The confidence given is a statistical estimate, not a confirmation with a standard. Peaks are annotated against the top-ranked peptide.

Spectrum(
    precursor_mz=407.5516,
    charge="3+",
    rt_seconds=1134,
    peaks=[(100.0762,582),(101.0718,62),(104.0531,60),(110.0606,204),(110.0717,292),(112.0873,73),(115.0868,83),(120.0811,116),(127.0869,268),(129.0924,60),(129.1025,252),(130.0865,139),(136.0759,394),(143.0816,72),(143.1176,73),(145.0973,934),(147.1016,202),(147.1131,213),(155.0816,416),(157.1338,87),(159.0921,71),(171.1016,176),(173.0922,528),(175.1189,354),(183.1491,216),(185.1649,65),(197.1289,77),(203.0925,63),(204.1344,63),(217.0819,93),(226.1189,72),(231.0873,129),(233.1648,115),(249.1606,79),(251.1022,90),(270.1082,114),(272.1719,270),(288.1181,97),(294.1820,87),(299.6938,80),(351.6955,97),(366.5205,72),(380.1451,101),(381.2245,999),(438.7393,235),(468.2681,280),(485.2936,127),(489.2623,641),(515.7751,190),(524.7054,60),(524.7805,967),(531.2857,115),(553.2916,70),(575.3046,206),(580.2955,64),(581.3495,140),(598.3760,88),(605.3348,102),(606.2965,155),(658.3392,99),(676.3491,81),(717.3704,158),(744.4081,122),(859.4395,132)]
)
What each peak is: y6++ = 381.2245 | y9++ = 524.7805 | a2 = 145.0973 | y8++ = 489.2623 | b2 = 173.0922 | b2-H2O = 155.0816 | Imm-Y = 136.0759 | y1 = 175.1189 | y4-NH3 = 468.2681 | y2 = 272.1719 | y7++ = 438.7393 | y10++ = 575.3046 | y9-H2O++ = 515.7751 | y5-NH3 = 581.3495 | y7-NH3 = 859.4395 | y4 = 485.2936 | int. ATD-H2O = 270.1082 | int. TDY = 380.1451 | int. ATD = 288.1181 | int. TD = 217.0819 | y5 = 598.3760 | y5++ = 299.6938 | Imm-R-NH3 = 112.0873 | b3-H2O = 226.1189
Proposed peptide: ATATDYLGRPR
Confidence in the match: very high
Elemental formula: C52H85N17O17
Monoisotopic mass: 1219.6309 Da
Mass error: +1.7 ppm
Intensity explained: 59%
Bonds covered: 9 of 10
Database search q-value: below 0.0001
Protein: EFHB C-terminal EF-hand domain-containing protein (CHLRE_18g749947v5, A0A2K3CNK8)
Location: 236-246
Order taken from the database: G8-R9

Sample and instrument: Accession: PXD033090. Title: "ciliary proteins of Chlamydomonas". The biological material was derived from Chlamydomonas reinhardtii. The peptides result from digestion with trypsin. Data were collected with HCD fragmentation on Q Exactive HF.